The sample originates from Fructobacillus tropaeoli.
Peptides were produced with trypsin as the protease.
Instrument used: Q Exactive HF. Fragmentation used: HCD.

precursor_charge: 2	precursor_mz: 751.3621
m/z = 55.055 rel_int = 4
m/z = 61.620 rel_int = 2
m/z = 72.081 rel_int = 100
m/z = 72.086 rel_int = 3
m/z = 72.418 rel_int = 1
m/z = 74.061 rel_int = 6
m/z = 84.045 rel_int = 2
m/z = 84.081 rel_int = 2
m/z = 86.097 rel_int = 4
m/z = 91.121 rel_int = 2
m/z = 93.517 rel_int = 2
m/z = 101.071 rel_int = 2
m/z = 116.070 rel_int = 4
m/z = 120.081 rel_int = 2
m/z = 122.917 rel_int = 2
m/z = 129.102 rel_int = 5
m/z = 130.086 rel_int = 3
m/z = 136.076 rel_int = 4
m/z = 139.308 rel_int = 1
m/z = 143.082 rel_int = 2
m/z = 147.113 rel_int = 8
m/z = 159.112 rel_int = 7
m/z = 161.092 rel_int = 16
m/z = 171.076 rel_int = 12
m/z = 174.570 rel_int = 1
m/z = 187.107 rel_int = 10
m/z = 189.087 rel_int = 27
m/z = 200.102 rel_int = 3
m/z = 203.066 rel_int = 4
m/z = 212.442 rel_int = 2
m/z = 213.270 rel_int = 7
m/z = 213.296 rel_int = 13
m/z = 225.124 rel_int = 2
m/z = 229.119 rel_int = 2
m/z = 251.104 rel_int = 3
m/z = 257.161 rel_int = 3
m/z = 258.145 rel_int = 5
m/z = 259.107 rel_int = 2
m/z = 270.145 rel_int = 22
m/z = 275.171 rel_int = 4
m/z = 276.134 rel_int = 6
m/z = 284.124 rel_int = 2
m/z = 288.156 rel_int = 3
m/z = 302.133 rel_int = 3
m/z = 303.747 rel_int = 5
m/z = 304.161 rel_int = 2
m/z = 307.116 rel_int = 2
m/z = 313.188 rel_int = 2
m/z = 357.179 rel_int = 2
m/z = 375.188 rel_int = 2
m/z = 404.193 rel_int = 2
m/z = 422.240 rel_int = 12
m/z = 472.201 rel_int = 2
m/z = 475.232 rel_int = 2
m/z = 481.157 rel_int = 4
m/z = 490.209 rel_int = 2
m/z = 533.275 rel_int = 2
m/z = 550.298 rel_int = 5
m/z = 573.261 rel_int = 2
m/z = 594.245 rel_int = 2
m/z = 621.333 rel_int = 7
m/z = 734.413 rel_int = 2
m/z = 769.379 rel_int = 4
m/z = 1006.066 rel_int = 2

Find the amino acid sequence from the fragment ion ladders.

The neutral mass of the precursor (m/z 751.3621, 2+) is 1500.710 Da.

Reading from the C-terminal end, the y series starts at water plus a proton (19.018):
y1 147.113: +128.095 = K
y2 275.171: +128.058 = Q
y3 422.240: +147.069 = F
y4 550.298: +128.058 = Q
y5 621.333: +71.035 = A
y6 734.413: +113.080 = L/I
MH+ - last y ion: 767.30 = a stretch of undetermined residues

b-ion ladder, read starting at the N-terminus, from a single proton (1.007):
b2 189.087: +188.080 = possibly G + M, or S + T
b3 288.156: +99.069 = V
b4 375.188: +87.032 = S
b5 490.209: +115.021 = D

Joining the ladders at b 490.209 and y 734.413: 278.10 = possibly D + Y, or F + M

What the steps support is [gap 188.080]VSD[gap 278.10]LAQFQK; they leave the rest open. L is written for L/I.

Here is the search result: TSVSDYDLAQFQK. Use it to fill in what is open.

188.080: TS, 188.080 by calculation
278.10: YD, 278.090 by calculation
Total: 1500.710 Da calculated, 1500.710 Da from the precursor.

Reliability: confident, 99%
Peak assignments: 72.08 -> imm(V), 74.06 -> a1, 84.05 -> imm(Q-NH3), 84.08 -> imm(K-NH3), 86.10 -> imm(L/I), 101.07 -> imm(Q), 120.08 -> imm(F), 129.10 -> y1-H2O, 130.09 -> y1-NH3, 136.08 -> imm(Y), 147.11 -> y1, 159.11 -> SV-CO internal, 161.09 -> a2, 171.08 -> b2-H2O, 187.11 -> SV internal, 189.09 -> b2, 200.10 -> AQ internal, 203.07 -> SD internal, 229.12 -> DL internal, 257.16 -> y2-H2O, 258.15 -> y2-NH3, 270.15 -> b3-H2O, 275.17 -> y2, 276.13 -> QF internal, 284.12 -> VSD-H2O internal, 288.16 -> b3, 302.13 -> VSD internal, 313.19 -> LAQ internal, 357.18 -> b4-H2O, 375.19 -> b4, 404.19 -> QFQ internal, 422.24 -> y3, 472.20 -> b5-H2O, 475.23 -> AQFQ internal, 481.16 -> SDYD internal, 490.21 -> b5, 533.28 -> y4-NH3, 550.30 -> y4, 621.33 -> y5, 734.41 -> y6